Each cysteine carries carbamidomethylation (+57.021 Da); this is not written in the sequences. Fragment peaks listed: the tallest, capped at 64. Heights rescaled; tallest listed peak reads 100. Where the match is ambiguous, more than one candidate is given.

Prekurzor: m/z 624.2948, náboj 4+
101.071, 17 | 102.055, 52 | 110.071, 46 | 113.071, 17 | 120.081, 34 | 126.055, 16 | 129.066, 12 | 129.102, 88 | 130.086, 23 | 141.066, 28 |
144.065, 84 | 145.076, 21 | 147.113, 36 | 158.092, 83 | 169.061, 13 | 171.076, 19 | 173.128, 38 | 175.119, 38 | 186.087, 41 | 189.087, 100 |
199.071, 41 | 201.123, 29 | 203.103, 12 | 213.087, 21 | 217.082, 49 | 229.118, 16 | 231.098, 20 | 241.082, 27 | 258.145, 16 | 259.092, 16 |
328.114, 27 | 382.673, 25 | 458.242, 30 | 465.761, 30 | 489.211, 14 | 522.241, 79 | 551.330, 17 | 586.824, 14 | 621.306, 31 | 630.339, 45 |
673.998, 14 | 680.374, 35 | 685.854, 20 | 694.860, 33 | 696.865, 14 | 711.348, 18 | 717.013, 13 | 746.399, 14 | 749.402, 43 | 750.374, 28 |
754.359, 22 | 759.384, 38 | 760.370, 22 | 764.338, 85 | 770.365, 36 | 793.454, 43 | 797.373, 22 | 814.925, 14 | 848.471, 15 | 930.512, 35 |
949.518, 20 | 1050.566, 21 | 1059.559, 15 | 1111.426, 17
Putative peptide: DTEEEDFHVDQVTTVKVPMM[Oxidation]K
Chance of being right: 0.50
Alternatives: DTEEEDFHVDQVTTVKVPM[Oxidation]MK (prob. 0.45)
Too few site-determining ions to place the modification firmly.
Species: Homo sapiens | Precursor neutral mass: 2493.150 Da
Identified fragments (first sequence):
mz,ion
101.071,imm. Q
102.055,imm. E
110.071,imm. H
120.081,imm. F
129.102,y1-H2O
130.086,y1-NH3
147.113,y1
189.087,a2
199.071,b2-H2O
217.082,b2
328.114,b3-H2O
458.242,y4-CH4SO
522.241,y4
621.306,y5
630.339,y11-H2O²⁺
673.998,y17³⁺
696.865,y12²⁺
717.013,y18³⁺
746.399,y13²⁺
749.402,y6
814.925,y14²⁺
848.471,y7
949.518,y8
1050.566,y9

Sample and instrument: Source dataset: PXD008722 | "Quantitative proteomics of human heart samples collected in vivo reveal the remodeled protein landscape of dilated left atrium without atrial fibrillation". Organism of origin: Homo sapiens. Experimental condition: material: right atrium biopsy; clinical group: mitral valve regurgitation; fraction: 9. The protein sample was treated with trypsin for digestion. The instrument was Q Exactive, and the fragmentation method was HCD.